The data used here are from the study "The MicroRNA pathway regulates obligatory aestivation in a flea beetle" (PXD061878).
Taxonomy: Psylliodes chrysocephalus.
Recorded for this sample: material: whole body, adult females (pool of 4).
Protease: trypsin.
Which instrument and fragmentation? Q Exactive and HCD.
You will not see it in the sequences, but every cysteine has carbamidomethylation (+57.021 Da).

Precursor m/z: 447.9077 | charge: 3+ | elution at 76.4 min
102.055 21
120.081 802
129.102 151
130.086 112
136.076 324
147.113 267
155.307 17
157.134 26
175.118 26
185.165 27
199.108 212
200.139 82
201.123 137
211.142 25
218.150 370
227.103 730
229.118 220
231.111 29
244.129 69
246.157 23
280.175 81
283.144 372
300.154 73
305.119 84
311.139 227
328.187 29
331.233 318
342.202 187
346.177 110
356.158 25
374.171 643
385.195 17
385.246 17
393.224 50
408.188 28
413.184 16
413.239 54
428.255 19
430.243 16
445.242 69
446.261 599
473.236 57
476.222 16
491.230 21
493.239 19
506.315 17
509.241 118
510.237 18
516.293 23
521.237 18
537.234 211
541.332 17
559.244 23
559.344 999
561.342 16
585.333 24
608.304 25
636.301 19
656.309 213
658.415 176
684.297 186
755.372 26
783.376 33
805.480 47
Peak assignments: 147.113 y1, 218.150 y2, 331.233 y3, 446.261 y4, 559.344 y5, 280.175 y5 2+, 658.415 y6, 805.480 y7, 516.293 y9 2+, 311.139 b2, 408.188 b3, 537.234 b4, 684.297 b5, 783.376 b6, 129.102 y1-H2O, 130.086 y1-NH3, 200.139 y2-H2O, 201.123 y2-NH3, 428.255 y4-H2O, 541.332 y5-H2O, 283.144 a2, 509.241 a4, 656.309 a5, 755.372 a6, 199.108 int. PE-CO, 227.103 int. PE, 229.118 int. LD, 300.154 int. DLA, 328.187 int. VLD, 342.202 int. LDL, 356.158 int. FPE-H2O, 374.171 int. FPE, 413.239 int. LDLA, 473.236 int. PEFV, 521.237 int. FPEF, 102.055 imm. E, 120.081 imm. F, 136.076 imm. Y
Putative IDs:
#1 YFPEFVLDLAK (99%)
PTMs: none; Chemical formula: C67H96N12O17; Precursor mass error: -0.3 ppm; Intensity explained: 91%; Bond coverage: 9 of 10; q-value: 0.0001